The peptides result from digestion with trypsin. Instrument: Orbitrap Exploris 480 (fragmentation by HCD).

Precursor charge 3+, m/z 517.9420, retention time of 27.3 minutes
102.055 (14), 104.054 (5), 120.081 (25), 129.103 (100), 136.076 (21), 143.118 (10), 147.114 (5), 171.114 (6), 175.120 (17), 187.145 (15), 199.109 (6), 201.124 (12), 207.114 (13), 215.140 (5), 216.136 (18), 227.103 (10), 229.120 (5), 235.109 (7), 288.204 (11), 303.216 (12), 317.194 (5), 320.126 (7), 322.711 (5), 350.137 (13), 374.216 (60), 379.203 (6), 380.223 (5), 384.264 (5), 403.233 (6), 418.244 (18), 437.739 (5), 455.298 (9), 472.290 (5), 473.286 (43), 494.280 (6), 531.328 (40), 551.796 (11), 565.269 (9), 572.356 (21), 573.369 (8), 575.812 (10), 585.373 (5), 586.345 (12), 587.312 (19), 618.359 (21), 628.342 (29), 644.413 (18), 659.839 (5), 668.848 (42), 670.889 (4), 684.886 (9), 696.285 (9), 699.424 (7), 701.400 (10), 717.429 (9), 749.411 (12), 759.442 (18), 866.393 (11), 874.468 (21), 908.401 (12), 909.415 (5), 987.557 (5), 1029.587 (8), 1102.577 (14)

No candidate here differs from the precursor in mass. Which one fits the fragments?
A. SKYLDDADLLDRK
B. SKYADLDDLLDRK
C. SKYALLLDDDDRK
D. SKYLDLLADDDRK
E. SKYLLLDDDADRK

B: SKYADLDDLLDRK. b and y ions matched to peaks: 13 for A, 20 for B, 9 for C, 7 for D and 7 for E.

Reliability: secure, 99%
Fragment matches: [(147.114, "y1"), (303.216, "y2"), (418.244, "y3"), (531.328, "y4"), (644.413, "y5"), (322.711, "y5++"), (759.442, "y6"), (380.223, "y6++"), (874.468, "y7"), (437.739, "y7++"), (987.557, "y8"), (494.280, "y8++"), (1102.577, "y9"), (551.796, "y9++"), (587.312, "y10++"), (668.848, "y11++"), (216.136, "b2"), (379.203, "b3"), (565.269, "b5"), (908.401, "b8"), (129.103, "y1-H2O"), (659.839, "y11-H2O++"), (199.109, "b2-NH3"), (350.137, "internal YAD"), (136.076, "imm Y")]
Likely also present: KALAAMLSKDPEIEVVGAAR (4+, m/z 518.04): y1 175.120, y3 317.194, y4 374.216, b4 384.264, b5 455.298, y5 473.286, y6 572.356, b6 586.345, b7 699.424, y7 701.400, b10 1029.587